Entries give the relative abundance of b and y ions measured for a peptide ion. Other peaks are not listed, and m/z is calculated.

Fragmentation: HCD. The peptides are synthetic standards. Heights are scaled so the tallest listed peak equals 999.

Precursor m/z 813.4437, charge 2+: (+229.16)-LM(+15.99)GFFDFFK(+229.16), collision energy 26
(670.413 999) (y3)
(956.475 639) (b6)
(343.254 340) (b1)
(376.276 240) (y1)
(1136.598 210) (y7)
(932.508 150) (y5)
(785.440 140) (y4)
(1283.633 140) (y8)
(694.380 120) (b4)
(490.290 110) (b2)
(523.344 110) (y2)
(841.448 70) (b5)
(1103.543 60) (b7)
(547.311 40) (b3)
(1079.576 30) (y6)

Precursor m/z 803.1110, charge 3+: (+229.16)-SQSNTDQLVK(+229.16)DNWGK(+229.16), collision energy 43
(862.410 999) (b6)
(433.297 859) (y2)
(317.202 689) (b1)
(733.419 619) (y4)
(445.261 529) (b2)
(376.276 490) (y1)
(990.469 480) (b7)
(646.336 370) (b4)
(619.377 360) (y3)
(848.446 330) (y5)
(532.293 320) (b3)
(1103.553 240) (b8)
(747.383 150) (b5)
(837.957 110) (b11²⁺)
(1202.621 100) (b9)
(1205.704 100) (y6)
(652.890 70) (y7²⁺)
(603.356 60) (y6²⁺)
(709.432 50) (y8²⁺)
(773.461 50) (y9²⁺)
(894.978 50) (b12²⁺)
(780.443 40) (b10²⁺)

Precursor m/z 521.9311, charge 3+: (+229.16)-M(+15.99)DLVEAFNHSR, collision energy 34
(492.233 999) (b2)
(605.317 989) (b3)
(860.401 639) (y7)
(513.253 629) (y4)
(731.358 599) (y6)
(660.321 589) (y5)
(704.385 450) (b4)
(366.183 320) (y6²⁺)
(399.210 310) (y3)
(330.664 240) (y5²⁺)
(833.428 230) (b5)
(262.151 210) (y2)
(430.704 160) (y7²⁺)
(175.119 130) (y1)
(904.465 130) (b6)
(257.130 120) (y4²⁺)
(200.109 100) (y3²⁺)
(959.469 80) (y8)
(377.206 60) (b1)
(480.238 50) (y8²⁺)
(536.780 20) (y9²⁺)
(594.294 10) (y10²⁺)
(1051.533 10) (b7)
(1165.576 10) (b8)

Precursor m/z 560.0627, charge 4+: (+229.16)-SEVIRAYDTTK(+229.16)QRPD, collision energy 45
(446.245 999) (b2)
(545.313 949) (b3)
(582.317 809) (b8²⁺)
(537.809 609) (y7²⁺)
(231.098 599) (y2)
(407.753 220) (b5²⁺)
(658.397 190) (b4)
(712.373 160) (y10²⁺)
(317.202 150) (b1)
(595.322 140) (y8²⁺)
(676.854 140) (y9²⁺)
(574.998 130) (b11³⁺)
(617.684 120) (b12³⁺)
(524.803 110) (b7²⁺)
(683.364 100) (b10²⁺)
(515.257 90) (y4)
(387.199 70) (y3)
(436.761 50) (y5²⁺)
(598.002 50) (y13³⁺)
(487.285 30) (y6²⁺)
(134.045 20) (y1)

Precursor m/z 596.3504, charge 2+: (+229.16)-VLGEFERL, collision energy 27
(530.803 999) (b7²⁺)
(628.387 729) (b4)
(329.239 699) (b1)
(288.203 509) (y2)
(564.314 380) (y4)
(863.462 360) (y7)
(904.498 350) (b6)
(442.323 230) (b2)
(750.378 190) (y6)
(775.455 190) (b5)
(132.102 60) (y1)
(499.344 60) (b3)

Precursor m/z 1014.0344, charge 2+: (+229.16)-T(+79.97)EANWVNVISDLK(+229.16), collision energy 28
(489.360 999) (y2)
(1017.614 529) (y7)
(376.276 410) (y1)
(411.184 400) (b1)
(691.419 390) (y4)
(1010.455 330) (b6)
(804.503 300) (y5)
(1116.683 270) (y8)
(1616.885 260) (y12)
(725.307 230) (b4)
(1302.762 230) (y9)
(540.227 220) (b2)
(611.264 220) (b3)
(1538.709 200) (b11)
(911.386 190) (b5)
(1416.805 190) (y10)
(903.571 150) (y6)
(1336.650 150) (b9)
(1487.842 150) (y11)
(1223.566 130) (b8)
(1124.498 110) (b7)
(604.387 90) (y3)
(1651.793 50) (b12)

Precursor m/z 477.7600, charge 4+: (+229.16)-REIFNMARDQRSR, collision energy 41
(273.659 999) (y4²⁺)
(445.258 480) (b5²⁺)
(175.119 380) (y1)
(454.910 200) (b9³⁺)
(681.861 190) (b9²⁺)
(546.297 170) (b7²⁺)
(262.151 160) (y2)
(510.779 160) (b6²⁺)
(258.161 150) (b2²⁺)
(193.639 130) (b1²⁺)
(578.640 100) (b12³⁺)
(388.237 90) (b4²⁺)
(567.283 80) (y9²⁺)
(416.568 60) (b8³⁺)
(515.314 60) (b2)
(624.348 60) (b8²⁺)
(510.262 50) (y8²⁺)
(331.172 40) (y5²⁺)
(549.630 40) (b11³⁺)
(640.817 40) (y10²⁺)
(889.509 40) (b5)
(314.703 30) (b3²⁺)
(1091.587 30) (b7)
(209.630 20) (y3²⁺)
(386.271 20) (b1)

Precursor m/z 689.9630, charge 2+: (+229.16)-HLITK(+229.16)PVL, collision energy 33
(526.355 999) (b5²⁺)
(624.416 569) (b7²⁺)
(367.229 519) (b1)
(480.313 360) (b2)
(899.613 330) (y6)
(1012.697 310) (y7)
(786.529 290) (y5)
(593.397 270) (b3)
(685.481 240) (y4)
(694.445 90) (b4)
(328.223 60) (y3)
(574.881 50) (b6²⁺)
(1051.703 50) (b5)
(231.170 20) (y2)

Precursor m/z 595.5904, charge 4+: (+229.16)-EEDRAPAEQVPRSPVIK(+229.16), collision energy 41
(628.309 999) (b9²⁺)
(376.276 819) (y1)
(489.360 799) (y2)
(380.195 739) (b4²⁺)
(564.280 669) (b8²⁺)
(775.467 669) (y12²⁺)
(603.282 589) (b3)
(685.481 579) (y4)
(677.844 559) (b10²⁺)
(488.255 360) (b2)
(593.026 350) (y14³⁺)
(626.901 350) (y9²⁺)
(726.940 350) (y11²⁺)
(810.985 320) (y13²⁺)
(536.616 310) (b12³⁺)
(772.513 300) (y5)
(513.337 290) (y7²⁺)
(691.422 280) (y10²⁺)
(359.213 240) (b1)
(631.369 240) (y15³⁺)
(588.428 220) (y3)
(499.759 160) (b7²⁺)
(562.871 120) (y8²⁺)
(674.383 120) (y16³⁺)
(415.714 100) (b5²⁺)
(830.421 100) (b5)
(726.370 90) (b11²⁺)
(631.001 80) (b15³⁺)
(668.695 70) (b16³⁺)
(343.244 60) (y4²⁺)
(517.314 60) (y12³⁺)
(565.627 60) (b13³⁺)
(1255.612 60) (b9)
(1127.553 50) (b8)
(759.383 40) (b4)
(804.421 40) (b12²⁺)
(1002.539 40) (b16²⁺)
(1354.680 40) (b10)
(945.997 30) (b15²⁺)
(310.210 20) (y6³⁺)
(464.240 20) (b6²⁺)
(386.760 10) (y5²⁺)
(464.811 10) (y6²⁺)
(597.978 10) (b14³⁺)

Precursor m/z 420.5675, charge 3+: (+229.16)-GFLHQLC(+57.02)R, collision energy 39
(434.260 999) (b2)
(547.344 529) (b3)
(576.292 340) (y4)
(287.192 290) (b1)
(448.234 290) (y3)
(175.119 240) (y1)
(335.150 140) (y2)
(713.351 80) (y5)
(357.179 60) (y5²⁺)
(342.705 40) (b4²⁺)
(406.734 40) (b5²⁺)
(684.403 40) (b4)

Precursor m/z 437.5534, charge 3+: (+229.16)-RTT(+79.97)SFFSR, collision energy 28
(409.219 999) (y3)
(643.320 839) (y5)
(175.119 470) (y1)
(556.288 420) (y4)
(334.670 350) (b3²⁺)
(244.163 200) (b2²⁺)
(262.151 170) (y2)
(193.639 130) (b1²⁺)
(451.720 110) (b5²⁺)
(525.255 90) (b6²⁺)
(278.648 70) (y4²⁺)
(205.113 60) (y3²⁺)
(568.771 60) (b7²⁺)

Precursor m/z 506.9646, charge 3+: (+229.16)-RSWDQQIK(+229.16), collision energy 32
(387.708 999) (b4²⁺)
(745.477 300) (y4)
(376.276 250) (y1)
(489.360 200) (y2)
(515.767 140) (b6²⁺)
(451.738 90) (b5²⁺)
(617.418 80) (y3)
(572.309 60) (b7²⁺)
(774.410 60) (b4)
(237.155 20) (b2²⁺)
(902.468 20) (b5)
(1143.611 20) (b7)
(193.639 10) (b1²⁺)

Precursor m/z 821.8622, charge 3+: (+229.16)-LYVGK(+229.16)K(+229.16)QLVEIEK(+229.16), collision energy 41
(376.276 999) (y1)
(343.254 689) (b1)
(506.318 539) (b2)
(752.995 380) (b7²⁺)
(505.318 360) (y2)
(618.402 310) (y3)
(747.445 300) (y4)
(846.513 240) (y5)
(923.592 210) (b10²⁺)
(809.537 200) (b8²⁺)
(605.386 190) (b3)
(930.100 140) (y10²⁺)
(688.965 130) (b6²⁺)
(859.071 130) (b9²⁺)
(959.597 100) (y6)
(1061.166 100) (y12²⁺)
(980.134 90) (b11²⁺)
(1019.665 80) (b5)
(1044.655 80) (b12²⁺)
(1087.656 80) (y7)
(979.635 70) (y11²⁺)
(662.407 60) (b4)